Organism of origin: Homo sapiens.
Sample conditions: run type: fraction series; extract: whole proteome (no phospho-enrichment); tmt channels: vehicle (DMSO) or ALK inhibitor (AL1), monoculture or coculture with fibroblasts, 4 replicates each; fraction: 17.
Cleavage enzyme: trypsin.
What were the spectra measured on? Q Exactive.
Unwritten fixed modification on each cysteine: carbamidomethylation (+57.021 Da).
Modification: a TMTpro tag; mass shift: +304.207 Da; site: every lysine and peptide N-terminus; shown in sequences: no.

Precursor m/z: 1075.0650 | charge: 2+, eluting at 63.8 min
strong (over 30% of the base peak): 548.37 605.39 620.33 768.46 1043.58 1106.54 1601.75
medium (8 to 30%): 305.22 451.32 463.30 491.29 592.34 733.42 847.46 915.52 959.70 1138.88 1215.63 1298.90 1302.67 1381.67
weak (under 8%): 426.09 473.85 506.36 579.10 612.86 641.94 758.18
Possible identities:
1. WELNSGDGAFYGPK - high
Modified residues: only the fixed ones
Formula: C87[13C]14H147N19[15N]4O28
Calculated monoisotopic mass: 2148.1137 Da
Mass error: +0.8 ppm
Explained intensity: 86%
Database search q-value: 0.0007
Order taken from the database: G6-D7, G8-A9
Ions assigned: 451.32 y_1 | 463.30 a_1 | 491.29 b_1 | 548.37 y_2 | 592.34 a_2 | 605.39 y_3 | 620.33 b_2 | 733.42 b_3 | 768.46 y_4 | 847.46 b_4 | 915.52 y_5 | 1043.58 y_7 | 1106.54 b_7 | 1215.63 y_9 | 1302.67 y_10 | 1381.67 b_10 | 1601.75 b_12